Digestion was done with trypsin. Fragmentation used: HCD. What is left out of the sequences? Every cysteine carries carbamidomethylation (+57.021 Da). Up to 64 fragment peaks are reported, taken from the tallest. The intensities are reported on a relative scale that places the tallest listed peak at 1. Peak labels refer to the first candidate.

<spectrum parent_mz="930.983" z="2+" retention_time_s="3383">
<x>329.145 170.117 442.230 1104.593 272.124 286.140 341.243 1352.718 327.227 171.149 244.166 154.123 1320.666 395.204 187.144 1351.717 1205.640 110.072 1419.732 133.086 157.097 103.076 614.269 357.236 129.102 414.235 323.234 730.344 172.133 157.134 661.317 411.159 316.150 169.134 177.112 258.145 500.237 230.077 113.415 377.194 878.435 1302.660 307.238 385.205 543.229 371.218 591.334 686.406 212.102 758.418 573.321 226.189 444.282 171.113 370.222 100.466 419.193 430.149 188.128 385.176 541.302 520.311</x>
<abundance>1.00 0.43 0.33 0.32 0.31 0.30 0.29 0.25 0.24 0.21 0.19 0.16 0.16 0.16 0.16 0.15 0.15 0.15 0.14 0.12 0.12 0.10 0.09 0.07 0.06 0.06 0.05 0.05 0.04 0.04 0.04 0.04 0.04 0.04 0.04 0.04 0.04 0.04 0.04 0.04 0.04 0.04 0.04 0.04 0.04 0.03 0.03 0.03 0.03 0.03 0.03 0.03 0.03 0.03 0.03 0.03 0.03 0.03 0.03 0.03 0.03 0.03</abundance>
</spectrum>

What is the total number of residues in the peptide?
17 residues long.

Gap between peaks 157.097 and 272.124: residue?
Observed 115.027, residue mass 115.027, matched to aspartate (D).

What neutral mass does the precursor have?
That works out to 1859.951 Da: (m/z − 1.00728) × 2.

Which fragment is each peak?
a1 (129.102), b1 (157.097), int. GL (171.113), y2 (244.166), b2 (272.124), int. DGL (286.140), int. VDT (316.150), b3 (329.145), int. DGLV (385.205), a4 (414.235), int. PTGY (419.193), b4 (442.230), y4 (444.282), b5 (541.302), y5 (573.321), int. PTGYIE (661.317), y6 (686.406), y10 (1104.593), y11 (1205.640), y12-H2O (1302.660), y12 (1320.666), y13 (1419.732)

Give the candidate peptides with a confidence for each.
(+43.01)-LDGLVDTPTGYIESLPK
Chance of being right: 0.90

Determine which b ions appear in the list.
b1, b2, b3, b4 and b5.